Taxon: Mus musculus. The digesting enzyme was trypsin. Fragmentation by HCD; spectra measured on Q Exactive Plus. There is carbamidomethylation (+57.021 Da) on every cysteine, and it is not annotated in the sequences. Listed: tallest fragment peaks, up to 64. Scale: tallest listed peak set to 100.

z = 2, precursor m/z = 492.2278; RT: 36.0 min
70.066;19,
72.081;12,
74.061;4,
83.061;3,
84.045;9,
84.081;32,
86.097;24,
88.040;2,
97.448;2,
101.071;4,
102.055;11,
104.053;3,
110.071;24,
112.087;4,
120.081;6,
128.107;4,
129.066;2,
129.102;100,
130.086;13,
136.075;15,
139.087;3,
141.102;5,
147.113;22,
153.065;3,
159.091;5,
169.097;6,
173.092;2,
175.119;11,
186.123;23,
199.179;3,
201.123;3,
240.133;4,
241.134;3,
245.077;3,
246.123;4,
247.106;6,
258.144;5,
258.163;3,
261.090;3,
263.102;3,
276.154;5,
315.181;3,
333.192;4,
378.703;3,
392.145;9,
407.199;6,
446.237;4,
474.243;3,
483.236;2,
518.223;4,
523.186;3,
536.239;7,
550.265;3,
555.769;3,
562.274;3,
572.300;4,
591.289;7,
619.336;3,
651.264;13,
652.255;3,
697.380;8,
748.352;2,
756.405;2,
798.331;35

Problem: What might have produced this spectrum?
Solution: GKFDEMEK - high

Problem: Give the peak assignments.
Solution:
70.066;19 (?),
72.081;12 (?),
74.061;4 (?),
83.061;3 (?),
84.045;9 (imm. E-H2O),
84.081;32 (imm. K-NH3),
86.097;24 (?),
88.040;2 (imm. D),
97.448;2 (?),
101.071;4 (?),
102.055;11 (imm. E),
104.053;3 (imm. M),
110.071;24 (?),
112.087;4 (?),
120.081;6 (imm. F),
128.107;4 (?),
129.066;2 (?),
129.102;100 (y1-H2O),
130.086;13 (y1-NH3),
136.075;15 (?),
139.087;3 (?),
141.102;5 (?),
147.113;22 (y1),
153.065;3 (?),
159.091;5 (?),
169.097;6 (b2-NH3),
173.092;2 (?),
175.119;11 (?),
186.123;23 (b2),
199.179;3 (?),
201.123;3 (?),
240.133;4 (?),
241.134;3 (?),
245.077;3 (?),
246.123;4 (?),
247.106;6 (?),
258.144;5 (y2-H2O),
258.163;3 (?),
261.090;3 (?),
263.102;3 (?),
276.154;5 (y2),
315.181;3 (b3-H2O),
333.192;4 (b3),
378.703;3 (?),
392.145;9 (internal-FDE),
407.199;6 (y3),
446.237;4 (?),
474.243;3 (?),
483.236;2 (?),
518.223;4 (y4-H2O),
523.186;3 (internal-FDEM),
536.239;7 (y4),
550.265;3 (?),
555.769;3 (?),
562.274;3 (?),
572.300;4 (?),
591.289;7 (?),
619.336;3 (?),
651.264;13 (y5),
652.255;3 (?),
697.380;8 (?),
748.352;2 (?),
756.405;2 (?),
798.331;35 (y6)

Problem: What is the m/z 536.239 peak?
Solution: m/z 536.239, ion y4, the last 4 residues (EMEK), charge 1+.